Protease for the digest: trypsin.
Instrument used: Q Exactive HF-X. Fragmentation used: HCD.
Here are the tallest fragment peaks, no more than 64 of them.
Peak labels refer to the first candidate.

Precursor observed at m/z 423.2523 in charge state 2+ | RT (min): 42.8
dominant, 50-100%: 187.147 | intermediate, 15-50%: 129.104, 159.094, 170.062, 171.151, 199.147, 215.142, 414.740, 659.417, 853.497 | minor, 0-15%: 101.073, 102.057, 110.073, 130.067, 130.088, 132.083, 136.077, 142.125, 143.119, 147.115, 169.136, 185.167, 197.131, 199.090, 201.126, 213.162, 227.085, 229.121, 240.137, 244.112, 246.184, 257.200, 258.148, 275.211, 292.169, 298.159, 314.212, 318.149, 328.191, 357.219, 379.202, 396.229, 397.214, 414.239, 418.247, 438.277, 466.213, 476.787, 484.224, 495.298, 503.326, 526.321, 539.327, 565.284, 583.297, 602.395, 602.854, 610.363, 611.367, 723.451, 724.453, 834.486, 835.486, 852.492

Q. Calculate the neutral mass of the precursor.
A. With 1.00728 as the proton mass, (m/z − 1.00728) × 2 = 844.490 Da.

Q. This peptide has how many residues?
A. 8 residues in total.

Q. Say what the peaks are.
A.
| m/z | ion |
|---|---|
| 147.115 | y1 +K |
| 246.184 | y2 +V |
| 503.326 | y5 +GTV |
| 602.395 | y6 +V |
| 659.417 | y7 +G |
| 244.112 | b2 +WG |
| 129.104 | y1-H2O |
| 130.088 | y1-NH3 |
| 215.142 | y4-NH3++ |
| 414.740 | prec-NH3++ |
| 240.137 | int(VGT-H2O) |
| 258.148 | int(VGT) |
| 357.219 | int(VGTV) |
| 159.094 | imm W |

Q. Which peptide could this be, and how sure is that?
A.
1. WGVGTVVK	99%
Probable co-eluting peptide: TIVVEIATYKK (3+), giving y2 275.211, b3 314.212, y3 438.277, y4 539.327, y5 610.363, y6 723.451, y7 852.492